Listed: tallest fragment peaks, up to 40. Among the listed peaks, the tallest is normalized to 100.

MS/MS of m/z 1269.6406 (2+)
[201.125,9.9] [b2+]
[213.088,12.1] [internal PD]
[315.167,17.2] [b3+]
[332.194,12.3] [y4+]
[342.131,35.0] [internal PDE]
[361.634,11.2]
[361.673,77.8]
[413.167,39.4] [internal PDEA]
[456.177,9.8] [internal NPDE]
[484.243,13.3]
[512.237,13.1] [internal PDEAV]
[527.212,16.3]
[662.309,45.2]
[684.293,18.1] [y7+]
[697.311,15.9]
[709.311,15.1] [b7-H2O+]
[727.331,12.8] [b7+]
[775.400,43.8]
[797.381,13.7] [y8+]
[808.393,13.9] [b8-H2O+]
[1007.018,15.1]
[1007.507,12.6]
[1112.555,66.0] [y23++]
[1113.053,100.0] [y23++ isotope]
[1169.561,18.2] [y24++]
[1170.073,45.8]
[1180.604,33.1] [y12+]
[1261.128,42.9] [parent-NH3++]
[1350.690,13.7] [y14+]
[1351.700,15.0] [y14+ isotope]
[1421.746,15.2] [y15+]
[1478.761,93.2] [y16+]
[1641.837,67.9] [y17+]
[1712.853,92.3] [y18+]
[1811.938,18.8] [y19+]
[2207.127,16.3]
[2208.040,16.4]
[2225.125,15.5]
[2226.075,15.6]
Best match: SINPDEAVAYGAAVQAAILSNEGGAK, carrying a sodium ion in place of a proton (+21.982 Da) at an undetermined site (40%)

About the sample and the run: Species of origin: Dictyostelium discoideum. Peptides were generated by digestion with trypsin. Setup: Q Exactive, HCD.